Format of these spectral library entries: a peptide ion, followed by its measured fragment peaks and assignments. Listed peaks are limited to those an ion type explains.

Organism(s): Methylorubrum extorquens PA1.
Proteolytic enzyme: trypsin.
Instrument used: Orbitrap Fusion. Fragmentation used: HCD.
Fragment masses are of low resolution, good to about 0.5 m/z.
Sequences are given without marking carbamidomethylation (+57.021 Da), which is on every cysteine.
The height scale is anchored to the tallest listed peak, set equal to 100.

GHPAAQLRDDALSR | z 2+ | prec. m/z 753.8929
175.1, int 25.3 <y1>
195.1, int 30.3 <b2>
406.2, int 4.4 <a5>
446.4, int 74.5 <y4>
561.4, int 18.9 <y5>
657.0, int 27.1 <y12++>
659.5, int 5.1 <y6-NH3>
676.5, int 7.5 <y6>
745.4, int 100.0 <precursor-H2O++>
831.5, int 4.5 <b8>
946.7, int 16.8 <b9>
947.7, int 6.8 <b9 isotope>
1061.6, int 61.2 <b10>
1062.6, int 20.6 <b10 isotope>
1245.8, int 7.9 <b12>
1295.9, int 21.8 <y12-NH3>
1296.8, int 4.7 <y12-NH3 isotope>
1312.9, int 9.7 <y12>
1313.8, int 4.9 <y12 isotope>
1314.8, int 5.2 <b13-H2O>
1332.9, int 7.8 <b13>
Confidence in the match: confident, 99%

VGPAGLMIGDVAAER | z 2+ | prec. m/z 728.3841
175.1, int 17.2 <y1>
226.1, int 16.6 <a3>
297.3, int 26.2 <a4>
325.3, int 9.3 <b4>
382.4, int 12.5 <b5>
446.4, int 18.8 <y4>
495.4, int 24.9 <b6>
496.3, int 4.2 <b6 isotope>
527.5, int 8.7 <y5-H2O>
545.5, int 26.4 <y5>
598.4, int 5.5 <a7>
626.4, int 13.3 <b7>
650.5, int 100.0 <y13++>
660.6, int 13.2 <y6>
679.0, int 38.3 <y14++>
711.5, int 3.9 <a8>
717.5, int 75.2 <y7>
718.6, int 10.9 <y7 isotope>
739.6, int 6.2 <b8>
830.5, int 55.9 <y8>
831.5, int 19.2 <y8 isotope>
961.7, int 58.2 <y9>
962.5, int 14.3 <y9 isotope>
1074.9, int 11.7 <y10>
1131.7, int 39.6 <y11>
1202.8, int 8.9 <y12>
Confidence in the match: confident, 99%

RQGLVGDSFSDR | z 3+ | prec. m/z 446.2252
120.1, int 41.8 <F immonium>
129.1, int 6.0 <a1>
175.1, int 43.4 <y1>
228.3, int 7.9 <b4++>
285.2, int 7.9 <b2>
290.1, int 9.8 <y2>
342.2, int 53.1 <b3>
359.3, int 12.9 <y3-H2O>
377.3, int 67.5 <y3>
378.2, int 7.9 <y3 isotope>
427.3, int 42.0 <a4>
455.3, int 100.0 <b4>
456.3, int 21.3 <b4 isotope>
524.4, int 34.1 <y4>
525.5, int 11.1 <y4 isotope>
554.4, int 31.1 <b5>
555.6, int 12.1 <b5 isotope>
611.4, int 41.3 <y5>
612.3, int 12.0 <y5 isotope>
726.5, int 24.1 <b7>
727.4, int 9.3 <b7 isotope>
813.6, int 8.7 <b8>
Confidence in the match: confident, 99%

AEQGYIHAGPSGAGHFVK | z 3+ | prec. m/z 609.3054
129.0, int 29.0 <y1-H2O>
173.1, int 57.0 <a2>
201.0, int 71.6 <b2>
265.8, int 13.9 <y4++>
400.4, int 16.4 <b7++>
582.8, int 39.6 <y12++>
587.2, int 16.0 <y5>
603.6, int 100.0 <precursor-H2O+++>
639.5, int 20.3 <y13++>
697.3, int 19.8 <y7-H2O>
721.0, int 29.4 <y14++>
749.7, int 54.8 <y15++>
813.7, int 32.4 <y16++>
899.5, int 14.5 <y9>
900.6, int 10.2 <y9 isotope>
956.6, int 11.3 <y10>
1027.6, int 15.4 <y11>
Confidence in the match: confident, 99%